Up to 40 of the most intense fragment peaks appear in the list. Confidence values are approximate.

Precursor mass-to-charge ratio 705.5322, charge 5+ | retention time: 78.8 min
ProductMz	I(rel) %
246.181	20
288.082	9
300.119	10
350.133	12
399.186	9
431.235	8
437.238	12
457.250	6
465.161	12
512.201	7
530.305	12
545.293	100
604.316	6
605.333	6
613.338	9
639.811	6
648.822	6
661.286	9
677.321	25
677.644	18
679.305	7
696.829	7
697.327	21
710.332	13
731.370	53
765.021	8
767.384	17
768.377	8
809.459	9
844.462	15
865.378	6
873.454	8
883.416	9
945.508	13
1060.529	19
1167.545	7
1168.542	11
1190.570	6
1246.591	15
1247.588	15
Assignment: TGFVHQAVMADHPDLSGHEVYAC(+57.02)GAPVM(+15.99)VNAAR
Reliability: 60%
Labelled peaks: 431.235: y4 | 530.305: y5 | 873.454: y8 | 437.238: y8^2 | 677.321: b19^3 | 710.332: b20^3 | 613.338: y6-CH4SO | 809.459: y8-CH4SO
Probably co-isolated: YGEDTLWPSDVK [z=2] - 246.181: y2 | 350.133: b3 | 465.161: b4 | 545.293: y5 | 731.370: y6 | 844.462: y7 | 865.378: b7 | 945.508: y8 | 1060.529: y9 | 1246.591: y11

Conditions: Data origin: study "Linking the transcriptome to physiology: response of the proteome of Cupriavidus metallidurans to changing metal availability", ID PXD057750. Derived from Cupriavidus metallidurans CH34. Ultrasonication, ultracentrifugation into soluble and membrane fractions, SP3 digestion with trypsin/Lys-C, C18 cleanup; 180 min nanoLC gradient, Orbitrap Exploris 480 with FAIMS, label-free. Sample details: medium: Tris-buffered mineral salt medium with sodium gluconate. The peptides result from digestion with trypsin. Mass spectrometer Orbitrap Exploris 480, fragmentation HCD.